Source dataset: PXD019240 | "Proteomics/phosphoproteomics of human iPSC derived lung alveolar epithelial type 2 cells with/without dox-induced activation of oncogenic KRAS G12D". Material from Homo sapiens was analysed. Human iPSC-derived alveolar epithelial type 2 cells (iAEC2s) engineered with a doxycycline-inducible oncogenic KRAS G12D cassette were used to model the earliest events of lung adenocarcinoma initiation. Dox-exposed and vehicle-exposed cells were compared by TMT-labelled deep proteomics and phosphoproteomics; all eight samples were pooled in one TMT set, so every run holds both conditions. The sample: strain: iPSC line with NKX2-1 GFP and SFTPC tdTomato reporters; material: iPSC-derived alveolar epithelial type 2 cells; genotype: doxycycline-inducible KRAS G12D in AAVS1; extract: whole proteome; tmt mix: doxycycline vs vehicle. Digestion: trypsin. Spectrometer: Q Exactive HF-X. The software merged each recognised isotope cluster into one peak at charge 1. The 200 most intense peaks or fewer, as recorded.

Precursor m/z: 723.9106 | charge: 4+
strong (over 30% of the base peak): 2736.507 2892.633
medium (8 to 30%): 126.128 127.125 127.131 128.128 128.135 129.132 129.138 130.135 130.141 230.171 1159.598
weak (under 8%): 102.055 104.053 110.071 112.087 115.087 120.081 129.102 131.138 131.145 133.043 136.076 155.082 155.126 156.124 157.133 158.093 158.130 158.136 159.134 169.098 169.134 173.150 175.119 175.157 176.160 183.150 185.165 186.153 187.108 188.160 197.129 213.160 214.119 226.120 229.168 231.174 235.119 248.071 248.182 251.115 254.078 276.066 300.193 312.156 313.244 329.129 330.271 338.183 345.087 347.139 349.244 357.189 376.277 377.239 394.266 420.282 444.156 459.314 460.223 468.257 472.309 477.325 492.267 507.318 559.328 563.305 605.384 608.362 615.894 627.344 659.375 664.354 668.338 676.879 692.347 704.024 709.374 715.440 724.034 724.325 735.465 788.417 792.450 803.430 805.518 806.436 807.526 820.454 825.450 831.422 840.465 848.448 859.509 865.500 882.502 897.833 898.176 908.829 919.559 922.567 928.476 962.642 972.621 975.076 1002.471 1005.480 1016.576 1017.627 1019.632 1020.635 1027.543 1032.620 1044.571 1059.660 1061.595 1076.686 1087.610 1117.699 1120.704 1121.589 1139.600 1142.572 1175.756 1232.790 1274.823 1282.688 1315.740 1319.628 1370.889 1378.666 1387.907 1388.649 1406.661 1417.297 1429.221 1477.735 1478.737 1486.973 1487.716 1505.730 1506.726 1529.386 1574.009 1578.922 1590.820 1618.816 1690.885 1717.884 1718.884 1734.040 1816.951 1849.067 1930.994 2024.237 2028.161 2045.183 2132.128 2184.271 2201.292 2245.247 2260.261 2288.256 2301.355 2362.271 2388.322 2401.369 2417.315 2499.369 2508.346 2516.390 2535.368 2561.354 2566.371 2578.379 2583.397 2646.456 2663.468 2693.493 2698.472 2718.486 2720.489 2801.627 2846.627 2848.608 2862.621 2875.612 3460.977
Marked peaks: 376.277 y1 +K[TMT6plex], 477.325 y2 +T, 605.384 y3 +Q, 962.642 y4 +K[TMT6plex], 1076.686 y5 +N, 1175.756 y6 +V, 1274.823 y7 +V, 1387.907 y8 +I, 1486.973 y9 +V, 1574.009 y10 +S, 1734.040 y11 +C[Carbamidomethyl], 1849.067 y12 +D, 2045.183 y14 +PV, 2201.292 y15 +R, 2401.369 y17 +AE, 2516.390 y18 +D, 377.239 b1 +[TMT6plex]-F, 492.267 b2 +D, 563.305 b3 +A, 692.347 b4 +E, 848.448 b5 +R, 1044.571 b7 +PV, 1159.598 b8 +D, 1319.628 b9 +C[Carbamidomethyl], 1406.661 b10 +S, 1505.730 b11 +V, 1618.816 b12 +I, 1717.884 b13 +V, 1816.951 b14 +V, 1930.994 b15 +N, 2288.256 b16 +K[TMT6plex], 459.314 y2-H2O, 1059.660 y5-NH3, 1370.889 y8-NH3, 2028.161 y14-NH3, 2184.271 y15-NH3, 831.422 b5-NH3, 928.476 b6-NH3, 1027.543 b7-NH3, 1142.572 b8-NH3, 1388.649 b10-H2O, 1487.716 b11-H2O, 2499.369 b18-H2O, 349.244 a1, 664.354 a4, 820.454 a5, 1016.576 a7, 1378.666 a10, 1477.735 a11, 1590.820 a12, 2260.261 a16, 2892.633 p, 300.193 internal SVI, 312.156 internal PVD, 329.129 internal C[Carbamidomethyl]SV-H2O, 347.139 internal C[Carbamidomethyl]SV, 357.189 internal AER, 460.223 internal C[Carbamidomethyl]SVI, 468.257 internal RPVD, 102.055 immonium E, 112.087 immonium R-NH3, 120.081 immonium F, 133.043 immonium C(cam), 230.171 cleaved tag, 126.128 tag reporter, 127.125 tag reporter, 127.131 tag reporter, 128.128 tag reporter, 128.135 tag reporter, 129.132 tag reporter, 129.138 tag reporter, 130.135 tag reporter, 130.141 tag reporter, 131.138 tag reporter, 131.145 tag reporter, 231.174 cleaved tag iso1, 1478.737 a11 iso1, 1506.726 b11 iso1, 1718.884 b13 iso1
Interpretation: [TMT6plex]-FDAERPVDC[Carbamidomethyl]SVIVVNK[TMT6plex]QTK[TMT6plex]
ID confidence: very high
Precursor error: -0.5 ppm
Intensity explained: 74%
Bond coverage: 17 of 18
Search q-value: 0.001
Organism: Homo sapiens